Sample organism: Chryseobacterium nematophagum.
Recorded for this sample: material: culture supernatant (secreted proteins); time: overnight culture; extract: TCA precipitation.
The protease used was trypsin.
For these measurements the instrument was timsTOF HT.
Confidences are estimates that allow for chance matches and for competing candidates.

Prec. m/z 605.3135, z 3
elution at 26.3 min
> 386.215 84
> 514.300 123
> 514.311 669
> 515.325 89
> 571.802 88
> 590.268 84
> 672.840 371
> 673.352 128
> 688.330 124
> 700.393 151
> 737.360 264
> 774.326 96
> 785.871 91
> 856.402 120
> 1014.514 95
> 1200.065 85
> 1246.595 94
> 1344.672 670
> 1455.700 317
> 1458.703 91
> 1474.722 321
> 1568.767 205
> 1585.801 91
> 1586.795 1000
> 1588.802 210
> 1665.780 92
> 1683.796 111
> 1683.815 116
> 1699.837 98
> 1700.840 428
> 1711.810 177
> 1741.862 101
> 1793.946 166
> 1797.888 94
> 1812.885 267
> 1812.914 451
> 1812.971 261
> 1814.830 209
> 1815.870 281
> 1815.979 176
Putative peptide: LNLESDKENAWPNRK - very high, 99%
Modifications: none
Molecular formula: C78H124N24O26
Precursor error: +3.8 ppm
Intensity explained: 49%
Measured neutral mass: 1812.919 Da
Residues the ladder does not order: S5-D6, E8-N9, P12-K15
Fragment annotation:
m/z 386.22: y6++
m/z 514.31: y4+
m/z 571.80: y9++
m/z 672.84: y11++
m/z 700.39: y5+
m/z 737.36: y12++
m/z 1014.51: y8+
m/z 1344.67: y11+
m/z 1455.70: y12-H2O+
m/z 1586.80: y13+
m/z 1683.82: y14-NH3+
m/z 1700.84: y14+